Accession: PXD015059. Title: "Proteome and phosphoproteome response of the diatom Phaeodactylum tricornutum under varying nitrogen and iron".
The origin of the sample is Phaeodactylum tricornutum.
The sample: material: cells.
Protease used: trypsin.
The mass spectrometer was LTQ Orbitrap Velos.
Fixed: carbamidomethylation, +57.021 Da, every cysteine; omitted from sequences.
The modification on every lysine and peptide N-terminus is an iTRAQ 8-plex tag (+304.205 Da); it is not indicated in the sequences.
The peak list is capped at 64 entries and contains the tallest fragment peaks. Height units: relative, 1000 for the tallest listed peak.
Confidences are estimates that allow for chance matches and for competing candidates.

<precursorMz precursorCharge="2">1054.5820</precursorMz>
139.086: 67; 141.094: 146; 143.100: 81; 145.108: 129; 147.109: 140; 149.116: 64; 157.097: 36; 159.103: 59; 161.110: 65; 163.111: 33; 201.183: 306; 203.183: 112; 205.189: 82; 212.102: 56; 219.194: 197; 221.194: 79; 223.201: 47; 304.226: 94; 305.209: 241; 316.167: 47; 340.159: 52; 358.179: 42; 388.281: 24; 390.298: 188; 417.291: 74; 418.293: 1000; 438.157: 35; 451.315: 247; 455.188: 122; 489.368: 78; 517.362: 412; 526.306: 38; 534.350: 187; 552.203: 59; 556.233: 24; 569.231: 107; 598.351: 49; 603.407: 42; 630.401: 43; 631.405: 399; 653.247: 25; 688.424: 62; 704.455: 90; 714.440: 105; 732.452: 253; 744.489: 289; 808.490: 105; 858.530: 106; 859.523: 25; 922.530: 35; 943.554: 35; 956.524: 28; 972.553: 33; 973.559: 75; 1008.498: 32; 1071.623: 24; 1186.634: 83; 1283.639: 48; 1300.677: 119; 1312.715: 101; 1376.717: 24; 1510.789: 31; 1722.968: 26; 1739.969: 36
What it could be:
1) LVNTPNQDNPLM[Oxidation]K (prob. 99%)
Modified residues: oxidation on M12
Molecular formula: C77[13C]14H154N24[15N]2O28S
Calculated monoisotopic mass: 2107.1557 Da
Matched intensity: 67%
Bonds covered: 10 of 12
From protein: Superoxide dismutase (PTTT1_LOCUS13902, A0A8J9S3M0)
Location: 142-154
Measured neutral mass: 2107.149 Da
Order not fixed by the main ion series: P5-N6, P10-L11
Identified fragments: internal-PN 212.10 | tag ion 305.21 | internal-PNQ 340.16 | internal-PLM[Oxidation] 358.18 | a1+ 390.30 | b1+ 418.29 | y1+ 451.32 | internal-PNQD 455.19 | a2+ 489.37 | b2+ 517.36 | y2-CH4SO+ 534.35 | internal-PNQDN 569.23 | y2+ 598.35 | a3+ 603.41 | b3+ 631.41 | a4+ 704.46 | b4-H2O+ 714.44 | b4+ 732.45 | y4-CH4SO+ 744.49 | y4+ 808.49 | y5-CH4SO+ 858.53 | y5+ 922.53 | b6+ 943.55 | y6-CH4SO+ 973.56 | b7+ 1071.62 | b8+ 1186.63 | b9-NH3+ 1283.64 | b9+ 1300.68 | y9-CH4SO+ 1312.72 | y9+ 1376.72 | b11+ 1510.79